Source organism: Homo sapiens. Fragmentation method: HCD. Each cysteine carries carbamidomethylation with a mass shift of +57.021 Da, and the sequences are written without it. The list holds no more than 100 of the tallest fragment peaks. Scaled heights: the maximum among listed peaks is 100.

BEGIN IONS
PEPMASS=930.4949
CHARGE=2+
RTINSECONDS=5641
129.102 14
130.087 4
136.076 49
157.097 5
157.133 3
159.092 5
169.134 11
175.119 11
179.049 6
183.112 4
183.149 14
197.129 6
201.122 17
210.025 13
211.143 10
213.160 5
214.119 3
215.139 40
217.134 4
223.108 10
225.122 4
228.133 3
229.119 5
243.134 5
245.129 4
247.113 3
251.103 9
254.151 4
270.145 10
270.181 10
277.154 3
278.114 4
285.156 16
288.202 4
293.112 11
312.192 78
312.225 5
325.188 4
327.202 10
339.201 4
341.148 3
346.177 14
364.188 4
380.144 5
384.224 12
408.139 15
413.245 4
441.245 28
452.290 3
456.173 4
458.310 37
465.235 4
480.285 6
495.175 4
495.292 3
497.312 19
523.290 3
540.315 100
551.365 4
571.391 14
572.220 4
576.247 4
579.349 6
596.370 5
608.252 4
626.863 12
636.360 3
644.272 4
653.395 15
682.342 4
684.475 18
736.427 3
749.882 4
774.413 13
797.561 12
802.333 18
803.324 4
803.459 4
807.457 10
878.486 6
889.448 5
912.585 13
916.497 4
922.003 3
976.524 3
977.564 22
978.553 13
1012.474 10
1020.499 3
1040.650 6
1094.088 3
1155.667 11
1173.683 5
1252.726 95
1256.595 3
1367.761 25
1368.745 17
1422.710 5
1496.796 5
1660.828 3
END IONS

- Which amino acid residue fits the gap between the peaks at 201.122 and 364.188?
  Difference 163.066, in line with tyrosine (Y) (residue mass 163.063).

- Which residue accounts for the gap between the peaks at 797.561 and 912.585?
  Observed difference: 115.024. Matching residue: aspartate (D). Residue mass: 115.027.

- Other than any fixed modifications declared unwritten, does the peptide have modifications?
  Nope.

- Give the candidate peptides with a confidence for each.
  LSYEDPDQDILIGLLR 0.99

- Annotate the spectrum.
  - 136.076: imm(Y)
- 175.119: y1
- 183.112: b2-H2O
- 201.122: b2
- 288.202: y2
- 341.148: int. PDQ
- 346.177: b3-H2O
- 364.188: b3
- 380.144: int. SYE
- 408.139: int. YED
- 456.173: int. DPDQ
- 458.310: y4
- 495.175: int. SYED
- 571.391: y5
- 608.252: b5
- 626.863: y11 2+
- 682.342: int. PDQDIL
- 684.475: y6
- 797.561: y7
- 802.333: b7-H2O
- 912.585: y8
- 1040.650: y9
- 1155.667: y10
- 1252.726: y11
- 1367.761: y12
- 1496.796: y13

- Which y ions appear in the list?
  y1, y2, y4, y5, y6, y7, y8, y9, y10, y11, y12 and y13.

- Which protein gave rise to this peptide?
  Elongator complex protein 3 (ELP3, Q9H9T3), residues 437 to 452.

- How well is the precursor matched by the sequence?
  A theoretical m/z of 930.4911 puts the error at +4.1 ppm.

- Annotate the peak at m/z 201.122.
  You are looking at b2 at m/z 201.122, which corresponds to the first 2 residues (LS), charge 1+.